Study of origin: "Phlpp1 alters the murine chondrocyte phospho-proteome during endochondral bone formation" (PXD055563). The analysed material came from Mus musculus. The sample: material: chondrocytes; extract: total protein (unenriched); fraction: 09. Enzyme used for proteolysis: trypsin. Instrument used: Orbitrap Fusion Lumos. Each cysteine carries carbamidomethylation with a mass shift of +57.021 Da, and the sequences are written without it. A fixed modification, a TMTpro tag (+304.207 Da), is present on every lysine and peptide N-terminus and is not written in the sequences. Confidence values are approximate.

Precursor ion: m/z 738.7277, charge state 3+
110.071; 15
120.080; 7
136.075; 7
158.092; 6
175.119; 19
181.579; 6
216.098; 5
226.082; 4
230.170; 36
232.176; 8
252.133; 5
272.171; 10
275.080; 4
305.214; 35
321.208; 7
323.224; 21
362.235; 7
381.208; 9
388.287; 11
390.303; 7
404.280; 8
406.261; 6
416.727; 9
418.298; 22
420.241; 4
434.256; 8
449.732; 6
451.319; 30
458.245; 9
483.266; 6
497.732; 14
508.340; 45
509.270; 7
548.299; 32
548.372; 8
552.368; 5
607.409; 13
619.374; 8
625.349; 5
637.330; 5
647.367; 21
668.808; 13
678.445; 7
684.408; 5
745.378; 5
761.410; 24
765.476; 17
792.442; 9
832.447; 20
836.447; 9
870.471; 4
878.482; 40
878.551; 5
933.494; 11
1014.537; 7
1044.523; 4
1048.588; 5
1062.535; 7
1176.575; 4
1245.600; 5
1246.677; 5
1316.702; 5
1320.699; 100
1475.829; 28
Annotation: {"y1+": 451.319, "y2+": 508.340, "y3+": 607.409, "y4+": 678.445, "y5+": 765.476, "b1+": 434.256, "b2+": 548.299, "b3+": 647.367, "b4+": 761.410, "b5+": 832.447, "b6+": 933.494, "b7+": 1062.535, "b8+": 1176.575, "b7-H2O+": 1044.523, "a1+": 406.261, "a3+": 619.374, "cleaved tag": 305.214}
Best candidate: ENVNATENCISAVGK
Estimated confidence: secure, 99%
Other possibilities: nothing close
Molecular formula: C80[13C]14H158N22[15N]4O32S
Calculated monoisotopic mass: 2213.1607 Da
Precursor mass error: +0.2 ppm
Intensity explained: 35%
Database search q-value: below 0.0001
Protein: Importin-5 (Ipo5, Q8BKC5)
Organism: Mus musculus
Observed mass: 2213.161 Da
Residues the ladder does not order: C9-I10